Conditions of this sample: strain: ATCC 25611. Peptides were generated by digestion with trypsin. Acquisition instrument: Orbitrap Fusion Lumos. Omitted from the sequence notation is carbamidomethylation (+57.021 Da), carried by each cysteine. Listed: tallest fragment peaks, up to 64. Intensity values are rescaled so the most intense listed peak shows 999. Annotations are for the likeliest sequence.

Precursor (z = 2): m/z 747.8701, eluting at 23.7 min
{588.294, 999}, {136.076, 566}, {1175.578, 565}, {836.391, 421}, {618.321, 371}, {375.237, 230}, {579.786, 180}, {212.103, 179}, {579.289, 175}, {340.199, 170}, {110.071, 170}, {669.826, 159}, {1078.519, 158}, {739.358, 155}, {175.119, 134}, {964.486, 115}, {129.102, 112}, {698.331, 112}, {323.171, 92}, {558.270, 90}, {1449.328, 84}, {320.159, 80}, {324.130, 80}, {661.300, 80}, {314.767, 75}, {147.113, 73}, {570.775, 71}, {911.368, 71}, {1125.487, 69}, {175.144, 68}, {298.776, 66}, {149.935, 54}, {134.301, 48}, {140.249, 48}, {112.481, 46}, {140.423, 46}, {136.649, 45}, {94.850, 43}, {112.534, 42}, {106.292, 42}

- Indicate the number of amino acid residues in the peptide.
  A total of 12 residues.

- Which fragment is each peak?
  588.294  y9++
136.076  Y immonium
1175.578  y9+
836.391  y6+
618.321  y5+
375.237  y3+
579.786  y9-NH3++
212.103  int. PN
579.289  y9-H2O++
340.199  int. PNK
669.826  y10++
1078.519  y8+
739.358  prec-NH3++
175.119  y1+
964.486  y7+
129.102  a2+
698.331  y11++
558.270  int. PNKW[Dioxidation]
320.159  b3+

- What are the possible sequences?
  VGYPNKW[Dioxidation]QDLSR [90%]

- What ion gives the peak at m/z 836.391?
  m/z 836.391 represents y6+, namely the last 6 residues (WQDLSR), charge 1+.